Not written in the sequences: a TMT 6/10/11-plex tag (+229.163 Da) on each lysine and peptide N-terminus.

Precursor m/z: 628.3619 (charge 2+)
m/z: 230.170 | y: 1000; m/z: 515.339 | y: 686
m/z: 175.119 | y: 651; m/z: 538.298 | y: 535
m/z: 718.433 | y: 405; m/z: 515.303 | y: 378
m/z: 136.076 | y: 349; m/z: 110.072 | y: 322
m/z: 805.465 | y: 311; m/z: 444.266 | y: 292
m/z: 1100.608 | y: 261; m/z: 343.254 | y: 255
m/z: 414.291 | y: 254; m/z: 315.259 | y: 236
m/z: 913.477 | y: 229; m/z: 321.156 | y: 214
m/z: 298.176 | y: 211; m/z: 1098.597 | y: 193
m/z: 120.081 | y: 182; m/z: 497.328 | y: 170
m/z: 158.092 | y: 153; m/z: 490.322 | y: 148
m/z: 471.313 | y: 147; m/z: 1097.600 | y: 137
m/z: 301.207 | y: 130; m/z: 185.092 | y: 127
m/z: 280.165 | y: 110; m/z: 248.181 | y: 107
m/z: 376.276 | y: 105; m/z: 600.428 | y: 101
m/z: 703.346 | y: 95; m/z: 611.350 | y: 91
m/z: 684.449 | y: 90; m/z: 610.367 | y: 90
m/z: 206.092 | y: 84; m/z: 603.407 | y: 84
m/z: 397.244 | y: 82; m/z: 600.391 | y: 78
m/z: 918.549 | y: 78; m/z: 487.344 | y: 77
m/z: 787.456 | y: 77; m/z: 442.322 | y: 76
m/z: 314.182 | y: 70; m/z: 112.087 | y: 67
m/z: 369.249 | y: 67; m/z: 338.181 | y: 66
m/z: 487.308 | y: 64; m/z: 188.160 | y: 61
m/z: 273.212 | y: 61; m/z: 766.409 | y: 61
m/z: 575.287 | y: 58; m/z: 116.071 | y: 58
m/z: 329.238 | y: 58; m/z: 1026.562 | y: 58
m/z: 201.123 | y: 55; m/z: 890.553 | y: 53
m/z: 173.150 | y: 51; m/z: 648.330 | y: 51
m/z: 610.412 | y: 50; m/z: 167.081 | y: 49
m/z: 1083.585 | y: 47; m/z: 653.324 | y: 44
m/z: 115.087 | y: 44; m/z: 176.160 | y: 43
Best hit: IFLDSIYR [confident, 99%]
Modified residues: only the fixed ones | Formula: C57[13C]4H95N12[15N]O15 | Precursor error: -6.6 ppm | Share of listed intensity explained: 49% | Bonds covered: 7 of 7 | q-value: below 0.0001 | From protein: Nebulin (NEB, F6U1P4) | Location: 5109-5116 | Taxon: Equus caballus | Observed mass: 1254.709 Da | Order taken from the database: none
Ions assigned:
| m/z | ion |
|---|---|
| 175.119 | y1 |
| 338.181 | y2 |
| 538.298 | y4 |
| 653.324 | y5 |
| 766.409 | y6 |
| 913.477 | y7 |
| 343.254 | b1 |
| 490.322 | b2 |
| 603.407 | b3 |
| 718.433 | b4 |
| 805.465 | b5 |
| 918.549 | b6 |
| 158.092 | y1-NH3 |
| 321.156 | y2-NH3 |
| 787.456 | b5-H2O |
| 315.259 | a1 |
| 890.553 | a6 |
| 112.087 | imm R-NH3 |
| 120.081 | imm F |
| 136.076 | imm Y |
| 230.170 | tag ion |

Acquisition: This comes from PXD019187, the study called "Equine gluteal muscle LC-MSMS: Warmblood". Derived from Equus caballus. Sample conditions: strain: Warmblood; material: gluteus medius muscle; mixed groups: myofibrillar myopathy and control horses in one TMT10 set; extract: RIPA buffer protein extract, tryptic peptides. Digestion enzyme: trypsin. Run on Q Exactive HF.